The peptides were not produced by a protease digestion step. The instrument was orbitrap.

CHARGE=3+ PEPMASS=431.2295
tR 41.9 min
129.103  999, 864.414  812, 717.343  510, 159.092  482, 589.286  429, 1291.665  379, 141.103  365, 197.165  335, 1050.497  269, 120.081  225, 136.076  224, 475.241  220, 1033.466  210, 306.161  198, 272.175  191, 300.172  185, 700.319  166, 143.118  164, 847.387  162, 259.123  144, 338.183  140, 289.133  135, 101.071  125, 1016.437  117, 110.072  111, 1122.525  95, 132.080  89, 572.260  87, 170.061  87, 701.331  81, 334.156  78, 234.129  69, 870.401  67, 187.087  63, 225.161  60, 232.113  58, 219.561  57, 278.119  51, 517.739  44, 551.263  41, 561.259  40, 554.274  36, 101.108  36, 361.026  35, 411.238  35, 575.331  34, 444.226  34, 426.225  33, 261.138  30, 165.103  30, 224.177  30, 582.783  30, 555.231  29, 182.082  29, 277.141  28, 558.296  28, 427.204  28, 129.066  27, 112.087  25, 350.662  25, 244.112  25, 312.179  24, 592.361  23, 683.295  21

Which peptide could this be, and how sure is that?
1. KIWFQNHRY, probability 0.99

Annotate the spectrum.
imm(Q) (101.071); a1 (101.108); imm(H) (110.072); imm(R-17) (112.087); imm(F) (120.081); imm(Y) (136.076); imm(W) (159.092); y1 (182.082); b2-18 (224.177); b2-17 (225.161); int(IW-28) (272.175); int(IW) (300.172); int(WF-28) (306.161); int(WF) (334.156); y2 (338.183); y5-17(2+) (350.662); b3-17 (411.238); y3 (475.241); y4-17 (572.260); b4 (575.331); y4 (589.286); y5-17 (700.319); y5 (717.343); y6-17 (847.387); y6 (864.414); y7-17 (1033.466); y7 (1050.497); precursor (1291.665)

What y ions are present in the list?
y1, y2, y3, y4, y5, y6 and y7.

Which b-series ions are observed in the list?
b4.